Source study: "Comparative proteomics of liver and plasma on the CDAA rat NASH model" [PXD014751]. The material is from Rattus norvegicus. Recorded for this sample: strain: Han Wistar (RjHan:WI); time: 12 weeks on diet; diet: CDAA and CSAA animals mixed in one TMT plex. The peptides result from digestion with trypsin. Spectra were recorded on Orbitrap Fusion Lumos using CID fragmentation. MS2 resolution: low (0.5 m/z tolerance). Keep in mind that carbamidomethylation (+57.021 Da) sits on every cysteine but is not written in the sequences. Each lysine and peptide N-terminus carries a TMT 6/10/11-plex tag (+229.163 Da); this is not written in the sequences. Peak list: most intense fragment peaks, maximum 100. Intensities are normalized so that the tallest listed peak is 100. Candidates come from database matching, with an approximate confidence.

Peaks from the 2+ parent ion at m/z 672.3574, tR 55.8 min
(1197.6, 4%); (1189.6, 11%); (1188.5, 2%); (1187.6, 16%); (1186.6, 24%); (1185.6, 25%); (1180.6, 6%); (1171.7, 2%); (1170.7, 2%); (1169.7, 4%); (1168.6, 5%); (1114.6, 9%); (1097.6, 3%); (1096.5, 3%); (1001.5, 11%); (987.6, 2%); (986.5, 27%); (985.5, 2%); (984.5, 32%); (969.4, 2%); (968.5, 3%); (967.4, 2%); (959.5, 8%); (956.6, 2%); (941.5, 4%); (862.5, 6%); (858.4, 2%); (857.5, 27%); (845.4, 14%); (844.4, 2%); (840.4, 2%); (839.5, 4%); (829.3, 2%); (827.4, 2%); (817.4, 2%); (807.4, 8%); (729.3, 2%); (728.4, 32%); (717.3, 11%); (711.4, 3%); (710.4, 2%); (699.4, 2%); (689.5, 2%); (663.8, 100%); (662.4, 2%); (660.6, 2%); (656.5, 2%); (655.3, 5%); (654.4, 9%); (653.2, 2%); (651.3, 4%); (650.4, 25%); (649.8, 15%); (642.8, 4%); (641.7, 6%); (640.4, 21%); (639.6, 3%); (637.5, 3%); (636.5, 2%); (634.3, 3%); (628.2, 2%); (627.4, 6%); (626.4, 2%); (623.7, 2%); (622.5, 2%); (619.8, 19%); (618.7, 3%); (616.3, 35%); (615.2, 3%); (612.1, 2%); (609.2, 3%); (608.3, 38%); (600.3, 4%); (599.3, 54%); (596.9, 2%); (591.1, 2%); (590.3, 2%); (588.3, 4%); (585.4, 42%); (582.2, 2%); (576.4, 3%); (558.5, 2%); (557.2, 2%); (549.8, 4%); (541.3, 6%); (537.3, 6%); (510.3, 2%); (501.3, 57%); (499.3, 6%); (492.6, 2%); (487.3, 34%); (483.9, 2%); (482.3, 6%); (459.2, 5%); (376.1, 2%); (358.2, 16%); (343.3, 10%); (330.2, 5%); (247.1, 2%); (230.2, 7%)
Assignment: QEETQRPVQ
Estimated confidence: 99%
Molecular formula: C53[13C]4H95N16[15N]O20 | Cleavages seen: 7 of 8 | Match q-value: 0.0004 | Protein's organism: Rattus norvegicus | Neutral mass: 1342.700 Da | Specificity: one end was not made by the enzyme | Order not shown by the fragments: P7-V8
Assigned peaks: {"y3": 343.3, "y4": 499.3, "y5": 627.4, "y6": 728.4, "y7": 857.5, "y8": 986.5, "b1": 358.2, "b2": 487.3, "b3": 616.3, "b4": 717.3, "b5": 845.4, "b6": 1001.5, "b6(2+)": 501.3, "b8": 1197.6, "y4-17": 482.3, "y6-17": 711.4, "y7-18": 839.5, "y8-18": 968.5, "b4-18": 699.4, "b5-18": 827.4, "b6-17": 984.5, "b8-17": 1180.6, "a1": 330.2, "a2": 459.2, "a3": 588.3, "b8(2+) or b3-17": 599.3, "parent-18(2+)": 663.8, "y5 M+1": 628.2, "y6 M+1": 729.3, "y7 M+1": 858.4, "b6-17 M+1": 985.5, "y8 M+1": 987.6}